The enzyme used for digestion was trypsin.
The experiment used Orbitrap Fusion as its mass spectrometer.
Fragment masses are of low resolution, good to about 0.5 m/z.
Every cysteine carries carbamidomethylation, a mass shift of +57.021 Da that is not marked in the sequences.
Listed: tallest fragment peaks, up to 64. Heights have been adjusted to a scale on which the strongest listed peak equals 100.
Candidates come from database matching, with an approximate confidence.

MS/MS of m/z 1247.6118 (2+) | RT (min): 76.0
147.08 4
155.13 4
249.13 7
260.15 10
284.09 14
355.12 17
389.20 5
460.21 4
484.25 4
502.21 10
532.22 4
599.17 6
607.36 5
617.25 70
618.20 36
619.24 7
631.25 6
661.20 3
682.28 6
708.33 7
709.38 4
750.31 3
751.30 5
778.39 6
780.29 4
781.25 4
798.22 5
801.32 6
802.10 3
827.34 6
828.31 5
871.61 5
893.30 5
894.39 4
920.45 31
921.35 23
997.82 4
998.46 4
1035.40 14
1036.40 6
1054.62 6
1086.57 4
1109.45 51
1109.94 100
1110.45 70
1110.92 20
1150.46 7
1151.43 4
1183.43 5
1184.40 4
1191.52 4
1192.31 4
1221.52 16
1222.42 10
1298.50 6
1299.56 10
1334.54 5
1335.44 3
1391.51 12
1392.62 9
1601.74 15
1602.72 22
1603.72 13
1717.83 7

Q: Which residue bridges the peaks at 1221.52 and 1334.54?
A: Observed 113.02, residue mass 113.08, matched to leucine or isoleucine (L/I).

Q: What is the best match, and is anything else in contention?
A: LYPGEAFDPLGLADDPDTFAELK, probability 0.98

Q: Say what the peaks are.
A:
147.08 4 y1
155.13 4 ?
249.13 7 a2
260.15 10 y2
284.09 14 ?
355.12 17 ?
389.20 5 y3
460.21 4 y4
484.25 4 ?
502.21 10 ?
532.22 4 a5
599.17 6 ?
607.36 5 y5
617.25 70 ?
618.20 36 ?
619.24 7 ?
631.25 6 b6
661.20 3 ?
682.28 6 ?
708.33 7 y6
709.38 4 y6 isotope
750.31 3 a7
751.30 5 ?
778.39 6 b7
780.29 4 ?
781.25 4 ?
798.22 5 ?
801.32 6 y15++
802.10 3 ?
827.34 6 ?
828.31 5 ?
871.61 5 ?
893.30 5 b8
894.39 4 ?
920.45 31 y8
921.35 23 y8 isotope
997.82 4 ?
998.46 4 ?
1035.40 14 y9
1036.40 6 y9 isotope
1054.62 6 ?
1086.57 4 ?
1109.45 51 ?
1109.94 100 y21++
1110.45 70 ?
1110.92 20 ?
1150.46 7 y10
1151.43 4 y10 isotope
1183.43 5 ?
1184.40 4 ?
1191.52 4 ?
1192.31 4 ?
1221.52 16 y11
1222.42 10 y11 isotope
1298.50 6 ?
1299.56 10 ?
1334.54 5 y12
1335.44 3 y12 isotope
1391.51 12 y13
1392.62 9 y13 isotope
1601.74 15 y15
1602.72 22 ?
1603.72 13 ?
1717.83 7 ?

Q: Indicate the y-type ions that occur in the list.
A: y1, y2, y3, y4, y5, y6, y8, y9, y10, y11, y12, y13, y15 and y21.